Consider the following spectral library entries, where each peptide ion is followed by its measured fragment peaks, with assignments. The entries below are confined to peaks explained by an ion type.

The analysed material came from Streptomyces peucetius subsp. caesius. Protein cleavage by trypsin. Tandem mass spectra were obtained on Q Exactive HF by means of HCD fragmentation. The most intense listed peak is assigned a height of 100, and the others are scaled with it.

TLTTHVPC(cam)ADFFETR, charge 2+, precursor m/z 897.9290
175.119	4	y1
187.144	7	a2
197.129	1	b2-H2O
209.140	7	int(HV-CO)
215.139	6	b2
237.135	7	int(HV)
239.115	7	int(TH)
258.092	2	int(PC(cam))
276.167	12	y2
298.176	3	b3-H2O
316.185	2	b3
322.151	1	int(TTH-H2O)
338.182	4	int(THV)
340.162	7	int(TTH)
399.227	4	b4-H2O
439.229	3	int(TTHV)
526.299	14	a5
536.281	13	b5-H2O
554.294	21	b5
625.365	7	a6
635.352	6	b6-H2O
653.362	17	b6
699.346	17	y5
731.335	6	y12-H2O(2+)
814.378	2	y6
1125.460	3	y9-NH3
1142.494	100	y9
1241.569	16	y10
1378.620	7	y11
1461.654	3	y12-H2O
Confidence in the match: very strong